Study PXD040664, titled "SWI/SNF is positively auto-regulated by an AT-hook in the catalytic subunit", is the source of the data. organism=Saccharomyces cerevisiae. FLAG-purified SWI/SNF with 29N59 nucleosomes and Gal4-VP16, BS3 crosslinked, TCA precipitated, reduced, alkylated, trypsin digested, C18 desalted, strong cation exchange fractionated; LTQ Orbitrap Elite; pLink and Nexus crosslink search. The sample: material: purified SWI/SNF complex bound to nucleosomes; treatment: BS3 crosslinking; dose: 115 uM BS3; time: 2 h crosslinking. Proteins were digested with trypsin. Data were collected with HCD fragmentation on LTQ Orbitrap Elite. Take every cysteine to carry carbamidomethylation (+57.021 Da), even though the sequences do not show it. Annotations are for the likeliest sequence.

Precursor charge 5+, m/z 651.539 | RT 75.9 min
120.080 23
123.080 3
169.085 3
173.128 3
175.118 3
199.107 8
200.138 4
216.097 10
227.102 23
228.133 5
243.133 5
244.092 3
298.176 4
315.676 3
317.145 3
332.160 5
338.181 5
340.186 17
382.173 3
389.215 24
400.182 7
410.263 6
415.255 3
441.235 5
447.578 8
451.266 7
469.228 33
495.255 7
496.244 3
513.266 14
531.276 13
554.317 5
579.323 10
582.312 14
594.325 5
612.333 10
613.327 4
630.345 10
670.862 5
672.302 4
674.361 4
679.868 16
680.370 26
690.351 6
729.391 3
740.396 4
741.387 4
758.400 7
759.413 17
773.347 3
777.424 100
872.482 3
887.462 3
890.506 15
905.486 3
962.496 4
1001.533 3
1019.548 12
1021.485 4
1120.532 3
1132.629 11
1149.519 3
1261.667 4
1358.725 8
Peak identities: 175.118 y1, 338.181 y2, 451.266 y3, 579.323 y4, 680.370 y5, 777.424 y6, 389.215 y6^2, 890.506 y7, 1019.548 y8, 1132.629 y9, 1261.667 y10, 1358.725 y11, 679.868 y11^2, 216.097 b2, 317.145 b3, 531.276 b5, 630.345 b6, 758.400 b7, 962.496 b9, 759.413 y6-H2O, 1001.533 y8-H2O, 670.862 y11-H2O^2, 400.182 b4-H2O, 513.266 b5-H2O, 612.333 b6-H2O, 740.396 b7-H2O, 887.462 b8-H2O, 199.107 int(PT), 200.138 int(VQ-CO), 227.102 int(PE), 228.133 int(VQ), 243.133 int(EL), 244.092 int(NE), 298.176 int(TVP), 340.186 int(PEL), 415.255 int(TTLV), 441.235 int(EIPT), 469.228 int(PELE), 582.312 int(PELEI), 120.080 imm F
Possible identities:
1) SQTTLVQFGLNEETFTVPELEIPTQIYR | 99%
PTMs: none | Chemical formula: C147H229N35O48 | Monoisotopic mass: 3252.6554 Da | Intensity explained: 84% | Cleavages seen: 17 of 27 | Protein match: Actin-like protein ARP9 (ARP9, Q05123) | Location: 16-43 | Order not fixed by the main ion series: S1-Q2, T4-L5, F8-G9, L10-V17